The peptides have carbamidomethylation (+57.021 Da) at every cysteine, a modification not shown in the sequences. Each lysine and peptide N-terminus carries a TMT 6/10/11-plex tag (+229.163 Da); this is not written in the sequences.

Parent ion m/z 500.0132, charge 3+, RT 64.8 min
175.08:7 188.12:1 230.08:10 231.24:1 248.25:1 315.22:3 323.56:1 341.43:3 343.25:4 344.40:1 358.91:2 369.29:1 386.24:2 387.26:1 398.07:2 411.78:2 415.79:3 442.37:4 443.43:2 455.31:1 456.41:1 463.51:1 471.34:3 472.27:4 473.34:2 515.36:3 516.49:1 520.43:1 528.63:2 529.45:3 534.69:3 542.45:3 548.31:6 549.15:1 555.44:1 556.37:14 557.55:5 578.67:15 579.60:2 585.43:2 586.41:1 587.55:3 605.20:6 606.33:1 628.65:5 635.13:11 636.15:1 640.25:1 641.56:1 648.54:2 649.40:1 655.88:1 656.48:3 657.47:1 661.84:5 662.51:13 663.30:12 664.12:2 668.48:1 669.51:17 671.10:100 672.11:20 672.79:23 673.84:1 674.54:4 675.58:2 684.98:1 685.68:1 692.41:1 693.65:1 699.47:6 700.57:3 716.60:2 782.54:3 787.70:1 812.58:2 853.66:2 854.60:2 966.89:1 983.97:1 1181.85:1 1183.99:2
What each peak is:
175.08	y1 +R
716.60	y4 +ALK
415.79	y5++ +L
578.67	y8++ +VNL
343.25	b1 +L
442.37	b2 +V
556.37	b3 +N
669.51	b4 +L
782.54	b5 +L
662.51	b8++ +ALK
515.36	y2-NH3
699.47	y4-NH3
315.22	a1
516.49	y2-NH3 iso1
557.55	b3 iso1
700.57	y4-NH3 iso1
Proposed peptide: LVNLLALKR [confident, 99%]
Mods: only the fixed ones
Chemical formula: C64[13C]8H130N16[15N]2O15
Theoretical neutral mass: 1497.0172 Da
Precursor error: +0.4 ppm
Backbone bonds with an ion: 6 of 8
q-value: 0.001
Observed mass: 1497.018 Da
Order not fixed by the main ion series: A6-K8

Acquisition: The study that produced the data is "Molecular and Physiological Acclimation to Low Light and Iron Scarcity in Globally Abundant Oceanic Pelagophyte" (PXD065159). Taxon: Pelagomonas calceolata. The study examines how the marine pelagophyte Pelagomonas calceolata acclimates to combined iron and light limitation. Cultures grown at high or low light and iron replete, deplete, or iron-resupplied were sampled at day and night for TMT-labelled proteomics, pooled into five TMT 10-plex sets with internal reference channels and fractionated by high-pH chromatography. Experimental condition: strain: CCMP1756; material: cells; medium: Aquil synthetic seawater; mixed conditions: iron replete, deplete and resupply at high and low light, day and night, plus pooled reference; fraction: 10. Digestion protease: trypsin. Note that the data were acquired on LTQ Orbitrap Velos with CID fragmentation. Low-resolution MS/MS; allow 0.5 m/z on fragment masses.